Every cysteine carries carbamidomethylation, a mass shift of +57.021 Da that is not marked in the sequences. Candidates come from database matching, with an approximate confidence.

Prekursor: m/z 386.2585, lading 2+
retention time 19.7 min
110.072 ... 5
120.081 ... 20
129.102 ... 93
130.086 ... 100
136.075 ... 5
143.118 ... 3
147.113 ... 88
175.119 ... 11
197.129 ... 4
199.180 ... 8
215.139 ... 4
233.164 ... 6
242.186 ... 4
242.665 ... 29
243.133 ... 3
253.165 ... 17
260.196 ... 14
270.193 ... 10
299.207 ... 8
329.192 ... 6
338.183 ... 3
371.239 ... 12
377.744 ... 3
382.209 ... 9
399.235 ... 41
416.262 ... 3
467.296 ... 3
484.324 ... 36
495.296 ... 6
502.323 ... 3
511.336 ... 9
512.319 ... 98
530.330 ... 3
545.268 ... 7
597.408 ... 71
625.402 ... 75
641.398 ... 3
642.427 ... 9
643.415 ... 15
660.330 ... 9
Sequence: KGVNIIK (95%)
Mass error: +1.3 ppm
Residues the ladder does not order: G2-N4
Peak assignments:
| m/z | ion |
|---|---|
| 129.102 | y1-18 |
| 130.086 | y1-17 |
| 147.113 | y1 |
| 242.186 | y2-18 |
| 260.196 | y2 |
| 371.239 | a4 |
| 377.744 | p-17^2+ |
| 382.209 | b4-17 |
| 399.235 | b4 |
| 484.324 | a5 |
| 495.296 | b5-17 |
| 512.319 | b5 |
| 597.408 | a6 |
| 625.402 | b6 |
| 643.415 | y6 |

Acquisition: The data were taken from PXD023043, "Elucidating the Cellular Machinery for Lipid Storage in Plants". Sample origin: Nicotiana benthamiana. Protein digestion was performed with trypsin. MS instrument: Q Exactive.